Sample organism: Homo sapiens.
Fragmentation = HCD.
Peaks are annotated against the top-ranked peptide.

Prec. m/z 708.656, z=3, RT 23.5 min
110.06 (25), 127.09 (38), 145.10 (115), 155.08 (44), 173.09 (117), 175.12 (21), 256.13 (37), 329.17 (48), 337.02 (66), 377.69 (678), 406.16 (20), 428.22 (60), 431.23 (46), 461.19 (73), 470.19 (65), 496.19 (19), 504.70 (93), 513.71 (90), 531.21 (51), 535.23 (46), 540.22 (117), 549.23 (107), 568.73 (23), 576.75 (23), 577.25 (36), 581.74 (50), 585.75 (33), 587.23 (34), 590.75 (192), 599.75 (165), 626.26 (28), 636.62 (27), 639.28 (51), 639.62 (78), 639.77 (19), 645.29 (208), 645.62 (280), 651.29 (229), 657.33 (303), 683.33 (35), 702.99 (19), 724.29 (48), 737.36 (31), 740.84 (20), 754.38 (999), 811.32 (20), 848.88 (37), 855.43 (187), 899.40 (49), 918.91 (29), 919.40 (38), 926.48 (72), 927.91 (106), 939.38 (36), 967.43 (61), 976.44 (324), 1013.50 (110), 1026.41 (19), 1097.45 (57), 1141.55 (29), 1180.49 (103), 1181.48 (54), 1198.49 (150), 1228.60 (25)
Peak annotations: y1 +R = 175.12; y3 +QQ = 431.23; y5 +PE = 657.33; y5++ = 329.17; y6 +P = 754.38; y6++ = 377.69; y7 +T = 855.43; y8 +A = 926.48; y9 +S = 1013.50; y10 +Q = 1141.55; y11 +S = 1228.60; y12++ +H = 683.33; y13++ +D = 740.84; y15++ +SE = 848.88; y16++ +T = 899.40; y17++ +G = 927.91; y18++ +P = 976.44; y18+++ = 651.29; b2 +AT = 173.09; b12 = 1198.49; b12++ = 599.75; y6-NH3 = 737.36; y17-H2O++ = 918.91; y17-NH3++ = 919.40; y18-H2O++ = 967.43; b2-H2O = 155.08; b12-H2O = 1180.49; b12-NH3 = 1181.48; b12-H2O++ = 590.75; b13-H2O++ = 626.26; a2 = 145.10; int. TPG = 256.13; int. PGTSED = 587.23
Proposed peptide: ATPGTSEDHSQSATPPEQQR (0.99)
Monoisotopic mass: 2122.9516 Da; Bond coverage: 15 of 19; Protein's organism: Homo sapiens; Order not fixed by the main ion series: A1-T2, S6-E7, P16-E17